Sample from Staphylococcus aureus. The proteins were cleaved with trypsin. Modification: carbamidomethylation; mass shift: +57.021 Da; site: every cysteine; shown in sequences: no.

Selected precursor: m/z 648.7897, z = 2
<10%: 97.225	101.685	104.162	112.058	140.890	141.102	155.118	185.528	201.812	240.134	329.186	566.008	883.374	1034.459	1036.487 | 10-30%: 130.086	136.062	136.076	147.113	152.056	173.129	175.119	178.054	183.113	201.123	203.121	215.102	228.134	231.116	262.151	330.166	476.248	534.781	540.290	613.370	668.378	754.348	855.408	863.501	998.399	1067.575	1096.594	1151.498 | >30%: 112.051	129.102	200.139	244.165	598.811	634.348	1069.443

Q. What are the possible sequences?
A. NIADEYDVDSR
Probability: 0.99

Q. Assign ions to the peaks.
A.
imm Y	136.076
y1	175.119
a2	200.139
b2	228.134
y2	262.151
y4	476.248
y6	754.348
y7	883.374
y8	998.399
y9	1069.443

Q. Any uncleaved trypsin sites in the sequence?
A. No, none.

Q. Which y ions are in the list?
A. y1, y2, y4, y6, y7, y8 and y9.

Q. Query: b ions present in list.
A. b2.

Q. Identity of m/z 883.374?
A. The m/z 883.374 peak is y7, meaning the last 7 residues (EYDVDSR), charge 1+.